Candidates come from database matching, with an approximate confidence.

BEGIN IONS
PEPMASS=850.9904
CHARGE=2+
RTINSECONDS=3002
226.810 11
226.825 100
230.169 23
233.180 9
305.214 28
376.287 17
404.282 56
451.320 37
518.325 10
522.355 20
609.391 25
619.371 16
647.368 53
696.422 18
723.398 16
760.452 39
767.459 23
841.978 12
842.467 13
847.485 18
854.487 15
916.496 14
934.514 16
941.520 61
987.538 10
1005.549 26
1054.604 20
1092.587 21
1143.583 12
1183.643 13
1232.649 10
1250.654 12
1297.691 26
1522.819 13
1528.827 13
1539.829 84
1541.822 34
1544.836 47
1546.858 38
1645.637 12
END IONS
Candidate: [TMTpro]-VNEISSASSAK[TMTpro] (very high)
Mods: a TMTpro tag on the N-terminus and a TMTpro tag on K11; Formula: C60[13C]14H127N15[15N]4O25; Calculated mass: 1699.9602 Da; Matched intensity: 60%; Bonds covered: 10 of 10
Fragment annotation:
cleaved tag	305.214
a1	376.287
b1	404.282
y1	451.320
b2	518.325
y2	522.355
y3	609.391
a3	619.371
b3	647.368
y4	696.422
b4	760.452
y5	767.459
precursor-H2O^2+	841.978
precursor-NH3^2+	842.467
b5	847.485
y6	854.487
b6-H2O	916.496
b6	934.514
y7	941.520
b7-H2O	987.538
b7	1005.549
y8	1054.604
b8	1092.587
y9	1183.643
b10-H2O	1232.649
b10	1250.654
y10	1297.691

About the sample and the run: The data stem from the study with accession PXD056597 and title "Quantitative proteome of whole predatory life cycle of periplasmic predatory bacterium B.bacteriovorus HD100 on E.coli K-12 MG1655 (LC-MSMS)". The sample derives from Bdellovibrio bacteriovorus HD100. Recorded for this sample: strain: HD100 and K-12 MG1655; material: cell pellet; genotype: wild type; medium: Ca/HEPES buffer. Cleavage enzyme: trypsin. Instrument of acquisition: Orbitrap Fusion Lumos.